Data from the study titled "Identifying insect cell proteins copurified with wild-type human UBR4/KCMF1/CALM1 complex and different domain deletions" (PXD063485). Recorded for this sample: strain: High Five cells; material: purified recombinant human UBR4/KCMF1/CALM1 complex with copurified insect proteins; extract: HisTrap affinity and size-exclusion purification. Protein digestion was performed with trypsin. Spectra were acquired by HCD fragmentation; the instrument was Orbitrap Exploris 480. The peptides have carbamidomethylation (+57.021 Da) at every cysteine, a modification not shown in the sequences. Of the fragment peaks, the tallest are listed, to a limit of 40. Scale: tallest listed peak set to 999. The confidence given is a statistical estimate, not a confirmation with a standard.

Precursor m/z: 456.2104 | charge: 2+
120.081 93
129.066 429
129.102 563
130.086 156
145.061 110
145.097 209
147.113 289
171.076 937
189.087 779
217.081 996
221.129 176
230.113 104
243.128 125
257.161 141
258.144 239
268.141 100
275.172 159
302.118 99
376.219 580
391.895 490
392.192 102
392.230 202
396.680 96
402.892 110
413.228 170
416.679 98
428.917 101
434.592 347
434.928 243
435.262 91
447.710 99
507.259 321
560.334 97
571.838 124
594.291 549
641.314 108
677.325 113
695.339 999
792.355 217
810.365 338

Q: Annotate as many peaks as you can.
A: 147.113: y1, 275.172: y2, 376.219: y3, 507.259: y4, 594.291: y5, 695.339: y6, 810.365: y7, 217.081: b2, 129.102: y1-H2O, 130.086: y1-NH3, 257.161: y2-H2O, 258.144: y2-NH3, 677.325: y6-H2O, 792.355: y7-H2O, 396.680: y7-H2O(2+), 189.087: a2, 230.113: internal-TQ

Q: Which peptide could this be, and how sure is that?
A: TDTSMTQK
Confidence in the match: 0.99

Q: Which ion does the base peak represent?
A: Assignment for m/z 695.339: y6, i.e. the last 6 residues (TSMTQK), charge 1+.

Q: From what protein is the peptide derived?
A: Kinesin-related protein 4-like (LOC113502691, A0A7E5WHH8), residues 219 to 226 (not unique: other genes encoding it, 1).

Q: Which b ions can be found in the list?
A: b2.

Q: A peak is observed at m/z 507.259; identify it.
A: m/z 507.259 represents y4, namely the last 4 residues (MTQK), charge 1+.